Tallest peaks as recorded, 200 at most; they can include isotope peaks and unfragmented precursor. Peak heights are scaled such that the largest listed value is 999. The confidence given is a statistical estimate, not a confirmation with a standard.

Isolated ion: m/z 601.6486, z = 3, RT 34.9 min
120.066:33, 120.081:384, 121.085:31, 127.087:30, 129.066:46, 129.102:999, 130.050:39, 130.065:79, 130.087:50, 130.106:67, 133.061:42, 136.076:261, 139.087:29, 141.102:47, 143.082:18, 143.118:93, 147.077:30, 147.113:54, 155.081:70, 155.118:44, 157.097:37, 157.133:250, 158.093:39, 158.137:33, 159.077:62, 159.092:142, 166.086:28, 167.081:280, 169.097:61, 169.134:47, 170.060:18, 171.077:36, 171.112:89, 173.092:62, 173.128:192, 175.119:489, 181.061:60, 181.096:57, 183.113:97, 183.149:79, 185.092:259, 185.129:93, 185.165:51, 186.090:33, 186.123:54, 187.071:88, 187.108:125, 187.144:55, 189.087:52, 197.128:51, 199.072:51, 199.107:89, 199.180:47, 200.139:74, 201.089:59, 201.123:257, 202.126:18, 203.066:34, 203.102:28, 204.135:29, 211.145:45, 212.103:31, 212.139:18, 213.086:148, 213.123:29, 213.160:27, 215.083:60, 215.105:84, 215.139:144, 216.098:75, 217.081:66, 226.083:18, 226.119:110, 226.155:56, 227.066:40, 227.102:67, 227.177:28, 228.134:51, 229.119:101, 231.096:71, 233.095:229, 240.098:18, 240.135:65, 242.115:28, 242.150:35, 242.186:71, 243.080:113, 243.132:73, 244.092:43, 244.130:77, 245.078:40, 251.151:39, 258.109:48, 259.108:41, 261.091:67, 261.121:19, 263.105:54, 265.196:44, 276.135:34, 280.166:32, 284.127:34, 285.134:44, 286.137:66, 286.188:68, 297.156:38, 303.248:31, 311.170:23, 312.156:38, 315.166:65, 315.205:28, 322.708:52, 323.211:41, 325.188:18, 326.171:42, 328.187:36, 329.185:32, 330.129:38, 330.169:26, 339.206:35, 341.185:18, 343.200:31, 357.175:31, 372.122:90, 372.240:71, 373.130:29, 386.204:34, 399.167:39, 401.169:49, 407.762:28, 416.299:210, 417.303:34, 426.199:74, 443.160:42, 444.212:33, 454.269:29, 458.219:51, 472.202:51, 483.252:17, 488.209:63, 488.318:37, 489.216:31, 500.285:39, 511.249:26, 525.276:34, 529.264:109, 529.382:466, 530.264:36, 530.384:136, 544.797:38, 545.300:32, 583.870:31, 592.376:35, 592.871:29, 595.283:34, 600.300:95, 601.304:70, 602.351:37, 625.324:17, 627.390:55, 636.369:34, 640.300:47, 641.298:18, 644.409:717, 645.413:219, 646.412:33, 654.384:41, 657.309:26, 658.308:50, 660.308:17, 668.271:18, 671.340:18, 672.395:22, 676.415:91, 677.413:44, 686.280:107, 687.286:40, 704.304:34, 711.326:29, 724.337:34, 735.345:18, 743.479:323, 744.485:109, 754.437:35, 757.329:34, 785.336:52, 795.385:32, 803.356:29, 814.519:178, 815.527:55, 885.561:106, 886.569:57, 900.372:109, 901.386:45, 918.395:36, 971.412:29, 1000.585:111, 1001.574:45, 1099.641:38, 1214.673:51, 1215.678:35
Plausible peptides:
1. EMEAKDVDAAVDLLKR	99%
Modifications: none
Chemical formula: C76H131N21O27S
Precursor mass error: -0.2 ppm
Bond coverage: 11 of 15
Protein match: Glycylpeptide N-tetradecanoyltransferase (AA0117_g12499, A0A177E3Y5)
Protein positions: 372-387
Peak annotations: 175.119: y1, 416.299: y3, 529.382: y4, 265.196: y4++, 644.409: y5, 322.708: y5++, 743.479: y6, 372.240: y6++, 814.519: y7, 407.762: y7++, 885.561: y8, 1000.585: y9, 1099.641: y10, 1214.673: y11, 261.091: b2, 803.356: b7, 918.395: b8, 158.093: y1-NH3, 286.188: y2-NH3, 200.139: y3-NH3++, 243.080: b2-H2O, 372.122: b3-H2O, 443.160: b4-H2O, 686.280: b6-H2O, 900.372: b8-H2O, 971.412: b9-H2O, 233.095: a2, 242.150: internal-AAV, 258.109: internal-DAA, 311.170: internal-EAK-H2O, 315.166: internal-AKD, 328.187: internal-VDL, 329.185: internal-EAK, 330.129: internal-DVD, 343.200: internal-KDV, 357.175: internal-VDAA, 401.169: internal-DVDA, 444.212: internal-EAKD, 323.211: y5++ isotope, 417.303: y3 isotope, 530.384: y4 isotope, 645.413: y5 isotope, 646.412: y5 2nd isotope, 687.286: b6-H2O isotope, 744.485: y6 isotope, 815.527: y7 isotope, 886.569: y8 isotope, 1215.678: y11 isotope

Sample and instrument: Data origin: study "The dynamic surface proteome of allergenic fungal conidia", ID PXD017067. Sample conditions: organism: Alternaria alternata; material: resting conidia. Digestion protease: trypsin. Acquired on Q Exactive.